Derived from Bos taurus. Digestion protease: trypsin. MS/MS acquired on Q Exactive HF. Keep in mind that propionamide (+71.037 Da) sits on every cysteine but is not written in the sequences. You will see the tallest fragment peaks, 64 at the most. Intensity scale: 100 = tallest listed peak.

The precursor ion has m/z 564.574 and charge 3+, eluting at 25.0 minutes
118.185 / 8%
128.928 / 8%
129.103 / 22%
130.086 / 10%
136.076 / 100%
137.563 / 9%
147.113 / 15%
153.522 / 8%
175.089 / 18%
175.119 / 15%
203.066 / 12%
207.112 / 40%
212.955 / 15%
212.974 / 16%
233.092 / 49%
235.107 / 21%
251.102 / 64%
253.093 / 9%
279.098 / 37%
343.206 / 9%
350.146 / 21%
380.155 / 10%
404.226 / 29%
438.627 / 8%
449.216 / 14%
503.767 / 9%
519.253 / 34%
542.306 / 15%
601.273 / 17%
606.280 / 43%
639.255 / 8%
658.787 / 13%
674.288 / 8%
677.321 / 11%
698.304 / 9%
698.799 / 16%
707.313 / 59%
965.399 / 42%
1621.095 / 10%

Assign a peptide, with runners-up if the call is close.
YDPDHVCNASDTAGR
Match probability: 99%

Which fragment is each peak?
175.119 y1 | 404.226 y4 | 519.253 y5 | 606.280 y6 | 677.321 y7 | 601.273 y11^2 | 658.787 y12^2 | 707.313 y13^2 | 279.098 b2 | 698.304 y13-H2O^2 | 698.799 y13-NH3^2 | 251.102 a2 | 203.066 int. SD | 253.093 int. DH | 350.146 int. PDH | 449.216 int. PDHV | 136.076 imm(Y)

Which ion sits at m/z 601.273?
The ion at m/z 601.273 is y11^2, corresponding to the last 11 residues (HVCNASDTAGR), charge 2+.